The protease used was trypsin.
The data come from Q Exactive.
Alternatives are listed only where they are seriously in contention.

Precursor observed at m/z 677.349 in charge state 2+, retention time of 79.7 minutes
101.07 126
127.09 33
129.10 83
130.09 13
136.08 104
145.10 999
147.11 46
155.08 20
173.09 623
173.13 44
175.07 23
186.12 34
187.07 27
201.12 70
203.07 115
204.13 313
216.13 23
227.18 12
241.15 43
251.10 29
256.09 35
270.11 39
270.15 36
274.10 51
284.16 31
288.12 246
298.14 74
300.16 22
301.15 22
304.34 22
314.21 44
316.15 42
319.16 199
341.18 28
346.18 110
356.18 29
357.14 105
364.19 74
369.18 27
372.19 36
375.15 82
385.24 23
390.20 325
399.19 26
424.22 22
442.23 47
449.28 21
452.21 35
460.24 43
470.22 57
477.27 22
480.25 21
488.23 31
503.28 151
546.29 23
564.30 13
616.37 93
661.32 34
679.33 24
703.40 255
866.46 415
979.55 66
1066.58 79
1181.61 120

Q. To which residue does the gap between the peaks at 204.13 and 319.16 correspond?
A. Gap 115.03: aspartate (D), residue mass 115.03.

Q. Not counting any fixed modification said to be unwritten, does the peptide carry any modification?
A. No, none to report.

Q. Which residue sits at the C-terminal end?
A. Lysine, i.e. K.

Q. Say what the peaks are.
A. 147.11 = y1+, 204.13 = y2+, 319.16 = y3+, 390.20 = y4+, 503.28 = y5+, 616.37 = y6+, 703.40 = y7+, 866.46 = y8+, 979.55 = y9+, 1066.58 = y10+, 1181.61 = y11+, 173.09 = b2+, 288.12 = b3+, 375.15 = b4+, 488.23 = b5+, 129.10 = y1-H2O+, 130.09 = y1-NH3+, 186.12 = y2-H2O+, 301.15 = y3-H2O+, 372.19 = y4-H2O+, 155.08 = b2-H2O+, 270.11 = b3-H2O+, 357.14 = b4-H2O+, 470.22 = b5-H2O+, 145.10 = a2+, 460.24 = a5+, 173.13 = internal-SL-CO, 175.07 = internal-DS-CO, 187.07 = internal-AD, 201.12 = internal-SL, 203.07 = internal-DS, 227.18 = internal-LI, 251.10 = internal-YS, 256.09 = internal-ADS-H2O, 274.10 = internal-ADS, 298.14 = internal-DSL-H2O, 300.16 = internal-IAD, 314.21 = internal-SLI, 316.15 = internal-DSL, 346.18 = internal-SLY-H2O, 364.19 = internal-SLY, 385.24 = internal-SLIA, 477.27 = internal-LYSL, 136.08 = imm. Y

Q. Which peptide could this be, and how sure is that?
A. TADSLYSLIADGK
Certainty: very strong

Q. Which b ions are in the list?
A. b2, b3, b4 and b5.